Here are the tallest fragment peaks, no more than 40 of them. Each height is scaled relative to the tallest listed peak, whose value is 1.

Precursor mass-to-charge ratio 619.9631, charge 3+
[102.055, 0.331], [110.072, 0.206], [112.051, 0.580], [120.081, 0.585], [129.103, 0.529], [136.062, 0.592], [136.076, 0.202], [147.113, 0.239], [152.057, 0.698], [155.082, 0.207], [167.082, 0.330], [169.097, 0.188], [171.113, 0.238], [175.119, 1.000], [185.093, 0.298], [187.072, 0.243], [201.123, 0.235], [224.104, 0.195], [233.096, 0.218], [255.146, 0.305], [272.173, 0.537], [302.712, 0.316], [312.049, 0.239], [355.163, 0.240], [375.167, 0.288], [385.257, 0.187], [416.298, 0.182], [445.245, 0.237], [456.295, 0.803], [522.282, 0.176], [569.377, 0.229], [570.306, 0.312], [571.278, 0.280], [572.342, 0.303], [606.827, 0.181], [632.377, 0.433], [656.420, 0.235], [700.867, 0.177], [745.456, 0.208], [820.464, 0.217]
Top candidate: QPS(+79.97)PAPAADADTSIAIPR (55%); QPSPAPAADADT(+79.97)SIAIPR (30%); none of these (15%)
The doubt is over which residue is modified.
From protein: CENP-C homolog (cen-c, Q7RV28)
Explained peaks (top candidate):
y1 175.119
y2-NH3 255.146
y2 272.173
int PAAD 355.163
y3 385.257
y4 456.295
y5 569.377
y6 656.420

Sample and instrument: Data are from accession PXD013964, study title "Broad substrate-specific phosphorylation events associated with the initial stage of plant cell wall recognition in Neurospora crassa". Source organism: Neurospora crassa. Experimental condition: strain: FGSC 2489; genotype: wild type; medium: Vogel's salts, pre-grown on 2% sucrose; treatment: D-galacturonic acid + L-rhamnose; dose: 1 mM each; time: 2 minute; extract: IMAC phosphopeptide enrichment. The proteins were cleaved with trypsin. Data acquired on Q Exactive.